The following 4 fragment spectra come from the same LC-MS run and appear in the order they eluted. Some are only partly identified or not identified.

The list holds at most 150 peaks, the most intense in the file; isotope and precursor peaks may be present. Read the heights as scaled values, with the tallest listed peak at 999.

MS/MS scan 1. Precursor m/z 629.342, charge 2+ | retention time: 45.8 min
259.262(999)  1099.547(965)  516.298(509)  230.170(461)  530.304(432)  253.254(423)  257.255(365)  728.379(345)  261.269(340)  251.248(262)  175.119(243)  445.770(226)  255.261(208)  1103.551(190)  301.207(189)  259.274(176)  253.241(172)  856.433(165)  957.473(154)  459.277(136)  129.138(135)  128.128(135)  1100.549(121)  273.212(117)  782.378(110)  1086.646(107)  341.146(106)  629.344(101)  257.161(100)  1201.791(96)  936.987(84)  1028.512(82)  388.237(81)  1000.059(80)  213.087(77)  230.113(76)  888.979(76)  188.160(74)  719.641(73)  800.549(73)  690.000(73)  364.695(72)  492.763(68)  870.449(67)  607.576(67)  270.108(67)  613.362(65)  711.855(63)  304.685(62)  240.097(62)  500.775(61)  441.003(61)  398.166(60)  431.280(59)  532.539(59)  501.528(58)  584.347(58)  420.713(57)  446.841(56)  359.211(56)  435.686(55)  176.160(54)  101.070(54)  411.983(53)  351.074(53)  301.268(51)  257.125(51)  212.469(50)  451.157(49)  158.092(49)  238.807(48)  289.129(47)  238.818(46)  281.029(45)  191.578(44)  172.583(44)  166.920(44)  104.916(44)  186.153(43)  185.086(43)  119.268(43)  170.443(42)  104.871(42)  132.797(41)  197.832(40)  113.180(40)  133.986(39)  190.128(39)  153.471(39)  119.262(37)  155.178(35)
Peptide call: (+229.16)-ASAGPDQQVR
P(correct): 0.99
Ions assigned:
- 101.070: imm. Q
- 128.128: reporter ion
- 129.138: reporter ion
- 158.092: y1-NH3
- 175.119: y1
- 230.170: tag ion
- 257.161: y2-NH3
- 270.108: int. GPD
- 273.212: a1
- 301.207: b1
- 341.146: int. PDQ
- 388.237: b2
- 398.166: int. GPDQ
- 431.280: a3
- 459.277: b3
- 516.298: b4
- 530.304: y4
- 629.344: precursor++
- 728.379: b6
- 782.378: y7-NH3
- 856.433: b7
- 870.449: y8
- 957.473: y9

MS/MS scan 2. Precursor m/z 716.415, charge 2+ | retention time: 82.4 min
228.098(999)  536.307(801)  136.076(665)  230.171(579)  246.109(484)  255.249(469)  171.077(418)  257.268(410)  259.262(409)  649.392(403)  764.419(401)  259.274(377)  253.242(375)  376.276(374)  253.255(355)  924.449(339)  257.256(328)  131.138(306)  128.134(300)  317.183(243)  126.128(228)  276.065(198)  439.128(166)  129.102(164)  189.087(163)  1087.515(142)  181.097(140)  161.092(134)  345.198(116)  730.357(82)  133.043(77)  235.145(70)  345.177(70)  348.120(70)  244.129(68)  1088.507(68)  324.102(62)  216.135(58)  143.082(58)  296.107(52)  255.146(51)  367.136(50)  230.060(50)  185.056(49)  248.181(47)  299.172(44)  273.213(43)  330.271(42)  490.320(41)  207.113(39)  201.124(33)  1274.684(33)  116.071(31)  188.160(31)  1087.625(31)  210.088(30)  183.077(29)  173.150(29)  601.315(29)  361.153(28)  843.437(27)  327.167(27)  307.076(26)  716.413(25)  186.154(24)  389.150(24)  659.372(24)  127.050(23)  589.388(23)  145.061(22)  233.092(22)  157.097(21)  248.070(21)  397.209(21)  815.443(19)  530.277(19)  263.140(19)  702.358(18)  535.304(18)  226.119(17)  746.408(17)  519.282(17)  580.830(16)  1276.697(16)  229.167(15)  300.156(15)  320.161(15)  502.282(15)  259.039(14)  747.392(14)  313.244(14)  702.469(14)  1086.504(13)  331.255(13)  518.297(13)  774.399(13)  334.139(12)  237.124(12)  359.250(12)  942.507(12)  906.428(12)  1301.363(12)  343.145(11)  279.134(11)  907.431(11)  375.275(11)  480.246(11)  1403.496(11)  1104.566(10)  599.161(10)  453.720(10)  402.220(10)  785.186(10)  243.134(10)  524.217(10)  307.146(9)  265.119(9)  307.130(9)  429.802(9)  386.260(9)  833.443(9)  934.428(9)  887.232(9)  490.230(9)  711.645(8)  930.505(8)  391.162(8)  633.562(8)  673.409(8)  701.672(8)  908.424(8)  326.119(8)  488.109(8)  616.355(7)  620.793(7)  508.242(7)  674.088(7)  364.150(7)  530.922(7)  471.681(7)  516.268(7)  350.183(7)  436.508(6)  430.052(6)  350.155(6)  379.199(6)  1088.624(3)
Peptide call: (+229.16)-N(+0.98)GQAEIVNK(+229.16)
P(correct): 0.70
Ions assigned:
- 126.128: reporter ion
- 128.134: reporter ion
- 131.138: reporter ion
- 230.171: tag ion
- 345.198: b1
- 359.250: y1-NH3
- 376.276: y1
- 402.220: b2
- 490.320: y2
- 502.282: a3
- 530.277: b3
- 589.388: y3
- 601.315: b4
- 702.358: a5
- 702.469: y4
- 716.413: precursor++
- 730.357: b5
- 815.443: a6
- 843.437: b6
- 942.507: b7
- 1087.625: y8
- 1088.624: y8 iso1

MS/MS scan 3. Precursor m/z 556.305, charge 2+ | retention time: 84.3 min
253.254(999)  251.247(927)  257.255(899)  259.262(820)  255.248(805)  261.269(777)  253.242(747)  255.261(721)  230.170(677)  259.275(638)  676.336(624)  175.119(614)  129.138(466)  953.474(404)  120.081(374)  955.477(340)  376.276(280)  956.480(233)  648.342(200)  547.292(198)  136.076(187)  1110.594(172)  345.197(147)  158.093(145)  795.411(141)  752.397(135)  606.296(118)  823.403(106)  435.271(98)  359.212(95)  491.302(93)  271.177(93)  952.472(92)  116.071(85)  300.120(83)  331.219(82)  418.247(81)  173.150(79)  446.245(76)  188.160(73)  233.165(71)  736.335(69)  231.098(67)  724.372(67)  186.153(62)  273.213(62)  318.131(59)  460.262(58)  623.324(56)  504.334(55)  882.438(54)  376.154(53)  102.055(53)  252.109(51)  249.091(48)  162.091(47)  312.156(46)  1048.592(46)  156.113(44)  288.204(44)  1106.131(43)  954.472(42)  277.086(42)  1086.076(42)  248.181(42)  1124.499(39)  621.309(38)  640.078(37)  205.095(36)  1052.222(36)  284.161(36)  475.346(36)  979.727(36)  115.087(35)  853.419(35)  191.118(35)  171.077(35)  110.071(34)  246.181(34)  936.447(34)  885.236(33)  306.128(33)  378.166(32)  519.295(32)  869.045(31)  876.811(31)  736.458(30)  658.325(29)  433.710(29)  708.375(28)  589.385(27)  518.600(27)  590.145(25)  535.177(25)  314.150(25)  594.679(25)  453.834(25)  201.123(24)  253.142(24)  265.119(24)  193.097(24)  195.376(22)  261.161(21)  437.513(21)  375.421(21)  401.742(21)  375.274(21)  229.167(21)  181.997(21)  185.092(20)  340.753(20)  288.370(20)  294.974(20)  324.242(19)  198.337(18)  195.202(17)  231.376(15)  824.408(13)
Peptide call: (+229.16)-ESTEFLR via the M+1 peak
P(correct): 0.98
Ions assigned:
- 102.055: imm. E
- 120.081: imm. F
- 129.138: reporter ion
- 158.093: y1-NH3
- 175.119: y1
- 230.170: tag ion
- 271.177: y2-NH3
- 288.204: y2
- 331.219: a1
- 359.212: b1
- 418.247: a2
- 435.271: y3
- 446.245: b2
- 519.295: a3
- 547.292: b3
- 648.342: a4
- 658.325: b4-H2O
- 676.336: b4
- 752.397: y6
- 795.411: a5
- 823.403: b5
- 824.408: b5 iso1
- 1110.594: precursor

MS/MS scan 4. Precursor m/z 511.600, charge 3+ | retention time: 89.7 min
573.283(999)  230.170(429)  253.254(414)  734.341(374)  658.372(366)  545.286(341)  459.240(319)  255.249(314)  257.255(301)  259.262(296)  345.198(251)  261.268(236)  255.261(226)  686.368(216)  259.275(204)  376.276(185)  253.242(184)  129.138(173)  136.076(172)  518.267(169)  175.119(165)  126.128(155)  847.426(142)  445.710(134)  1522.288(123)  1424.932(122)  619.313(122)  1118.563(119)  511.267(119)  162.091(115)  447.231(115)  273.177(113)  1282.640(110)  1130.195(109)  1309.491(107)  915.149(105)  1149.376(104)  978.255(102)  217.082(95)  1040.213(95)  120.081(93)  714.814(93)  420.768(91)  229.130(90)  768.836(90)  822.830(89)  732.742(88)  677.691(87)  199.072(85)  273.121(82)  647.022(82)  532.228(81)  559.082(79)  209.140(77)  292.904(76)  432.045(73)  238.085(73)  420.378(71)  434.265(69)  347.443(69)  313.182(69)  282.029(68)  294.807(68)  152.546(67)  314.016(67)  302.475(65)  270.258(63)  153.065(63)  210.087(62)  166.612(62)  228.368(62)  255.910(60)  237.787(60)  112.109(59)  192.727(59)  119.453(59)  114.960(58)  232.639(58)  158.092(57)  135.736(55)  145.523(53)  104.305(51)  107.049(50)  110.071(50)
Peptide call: (+229.16)-N(+0.98)NNLIDTASNAR
P(correct): 0.95
Ions assigned:
- 126.128: reporter ion
- 129.138: reporter ion
- 158.092: y1-NH3
- 175.119: y1
- 229.130: y2-NH3
- 230.170: tag ion
- 273.121: int. ASN
- 345.198: b1
- 447.231: y4
- 459.240: b2
- 518.267: y5
- 545.286: a3
- 573.283: b3
- 619.313: y6
- 658.372: a4
- 686.368: b4
- 734.341: y7
- 847.426: y8

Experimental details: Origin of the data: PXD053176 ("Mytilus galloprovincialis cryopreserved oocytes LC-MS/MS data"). The sample was sourced from Mytilus galloprovincialis. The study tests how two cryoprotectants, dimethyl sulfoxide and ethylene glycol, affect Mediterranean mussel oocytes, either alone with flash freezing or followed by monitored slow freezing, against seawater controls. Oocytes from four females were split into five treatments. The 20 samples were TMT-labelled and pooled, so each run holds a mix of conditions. Sample conditions: material: oocytes; multiplexed conditions: seawater control, DMSO 1.5 M, ethylene glycol 1.5 M, each cryoprotectant with flash freezing or monitored slow freezing; fraction: 2. Cleavage enzyme: trypsin. These spectra were measured on LTQ Orbitrap Elite.